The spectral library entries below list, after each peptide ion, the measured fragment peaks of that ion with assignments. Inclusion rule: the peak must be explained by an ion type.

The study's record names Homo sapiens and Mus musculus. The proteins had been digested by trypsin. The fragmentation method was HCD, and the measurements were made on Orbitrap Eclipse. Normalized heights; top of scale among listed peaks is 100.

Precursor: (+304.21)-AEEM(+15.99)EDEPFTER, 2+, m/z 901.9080
158.09	6	y1-NH3
175.12	49	y1
304.16	12	y2
305.21	12	tag ion
328.17	10	PFT-H2O internal
346.18	9	PFT internal
348.26	13	a1
376.25	21	b1
388.18	15	y3-NH3
405.21	6	y3
505.29	15	b2
606.34	11	a3
632.30	15	y5-NH3
634.34	17	b3
649.33	100	y5
717.37	6	b4-CH4SO
760.36	16	y6-H2O
778.37	83	y6
893.40	12	y7
961.44	17	b6-CH4SO
1022.44	9	y8
1090.49	9	b7-CH4SO
1091.49	11	b7-CH4SO+i
1105.48	9	y9-CH4SO
1234.52	6	y10-CH4SO
Confidence: very high, 99%